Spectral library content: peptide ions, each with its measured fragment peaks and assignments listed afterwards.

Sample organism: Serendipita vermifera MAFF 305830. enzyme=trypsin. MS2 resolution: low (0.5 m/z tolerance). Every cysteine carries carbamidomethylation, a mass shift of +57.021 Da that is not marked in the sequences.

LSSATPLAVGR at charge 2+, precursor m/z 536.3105
(519.07,100)
(503.15,92)
(527.55,89) (parent-H2O++)
(281.11,58)
(298.88,52)
(518.44,52)
(427.30,48)
(612.34,36) (y6)
(526.74,23)
(713.39,15) (y7)
(517.45,11)
(420.98,8)
(613.29,7) (y6 isotope)
(442.36,7) (b5-H2O)
(483.15,7)
(460.34,6) (b5)
(700.43,6)
(418.42,6)
(871.53,6) (y9)
(424.08,5)
(341.17,5) (b4-H2O)
(232.21,5) (y2)
(848.55,5)
(415.11,5)
(329.07,5)
(958.74,5) (y10)
(421.92,5)
(403.69,5)
(462.54,5)
(509.45,5)
(297.02,4)
(413.55,4)
(487.21,4)
(476.99,4)
(276.18,4)
(472.39,4)
(784.39,4) (y8)
(696.54,4) (y7-NH3)
(479.86,4) (y10++)
(809.32,4)
P(correct): 99%